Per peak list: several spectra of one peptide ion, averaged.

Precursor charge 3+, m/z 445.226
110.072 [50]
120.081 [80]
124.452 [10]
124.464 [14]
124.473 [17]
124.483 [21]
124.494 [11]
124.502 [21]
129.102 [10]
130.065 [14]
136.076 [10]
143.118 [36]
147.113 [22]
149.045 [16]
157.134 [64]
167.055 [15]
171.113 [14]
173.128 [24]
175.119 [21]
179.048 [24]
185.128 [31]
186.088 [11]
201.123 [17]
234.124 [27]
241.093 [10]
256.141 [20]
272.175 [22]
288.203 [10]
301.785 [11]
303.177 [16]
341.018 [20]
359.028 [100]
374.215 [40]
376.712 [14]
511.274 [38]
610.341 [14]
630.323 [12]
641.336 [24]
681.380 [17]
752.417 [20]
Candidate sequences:
  NFFANVSHELR: 90%
PTMs: none; Bonds covered: 3 of 10; Source protein: Phosphate regulon sensor protein PhoR (phoR, P08400); Protein positions: 206-216; Protein's organism: Escherichia coli
Assigned peaks: 110.072 -> imm. H, 120.081 -> imm. F, 175.119 -> y1, 234.124 -> a2, 288.203 -> y2, 641.336 -> y5

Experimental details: The sample under study is from Escherichia coli. Spectra were acquired by HCD fragmentation.